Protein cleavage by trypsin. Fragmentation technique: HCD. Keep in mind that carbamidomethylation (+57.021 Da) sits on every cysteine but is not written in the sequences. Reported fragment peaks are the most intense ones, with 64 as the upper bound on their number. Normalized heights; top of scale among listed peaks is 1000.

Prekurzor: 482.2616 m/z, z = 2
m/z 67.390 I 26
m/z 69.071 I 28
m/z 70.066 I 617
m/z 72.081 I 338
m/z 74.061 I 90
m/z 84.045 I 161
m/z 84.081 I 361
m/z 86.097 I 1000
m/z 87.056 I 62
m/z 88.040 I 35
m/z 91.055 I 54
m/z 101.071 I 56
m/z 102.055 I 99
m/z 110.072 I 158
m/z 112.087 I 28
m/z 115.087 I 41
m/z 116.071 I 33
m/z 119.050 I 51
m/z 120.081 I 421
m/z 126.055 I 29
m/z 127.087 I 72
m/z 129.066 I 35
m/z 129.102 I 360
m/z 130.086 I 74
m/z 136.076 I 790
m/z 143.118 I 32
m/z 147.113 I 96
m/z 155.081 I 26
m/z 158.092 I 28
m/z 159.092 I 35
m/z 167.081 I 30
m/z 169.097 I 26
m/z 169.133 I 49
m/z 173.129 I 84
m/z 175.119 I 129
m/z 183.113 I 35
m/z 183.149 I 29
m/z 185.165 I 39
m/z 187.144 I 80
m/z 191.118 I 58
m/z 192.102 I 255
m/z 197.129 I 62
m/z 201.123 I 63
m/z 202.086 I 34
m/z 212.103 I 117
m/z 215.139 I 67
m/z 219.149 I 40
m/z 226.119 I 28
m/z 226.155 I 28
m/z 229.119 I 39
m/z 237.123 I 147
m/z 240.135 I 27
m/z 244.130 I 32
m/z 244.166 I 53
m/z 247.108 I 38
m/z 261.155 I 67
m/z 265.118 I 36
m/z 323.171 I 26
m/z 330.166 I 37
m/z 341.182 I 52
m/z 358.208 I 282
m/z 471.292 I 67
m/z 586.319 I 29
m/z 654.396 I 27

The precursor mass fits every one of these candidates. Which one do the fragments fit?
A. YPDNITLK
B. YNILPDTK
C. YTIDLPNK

Choice C (YTIDLPNK). Matching b and y ions: 1 for A, 1 for B and 6 for C.

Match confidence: 99%
Peak identities: {"immonium P": 70.066, "immonium T": 74.061, "immonium K-NH3": 84.081, "immonium L/I": 86.097, "immonium N": 87.056, "immonium D": 88.040, "y1-H2O+": 129.102, "y1-NH3+": 130.086, "immonium Y": 136.076, "y1+": 147.113, "internal-TI-CO": 187.144, "internal-TI-H2O": 197.129, "internal-ID-CO": 201.123, "internal-PN": 212.103, "internal-TI": 215.139, "internal-ID": 229.119, "a2+": 237.123, "y2-NH3+": 244.130, "b2-H2O+": 247.108, "y2+": 261.155, "b2+": 265.118, "internal-TID": 330.166, "y3-NH3+": 341.182, "y3+": 358.208, "y4+": 471.292, "y5+": 586.319}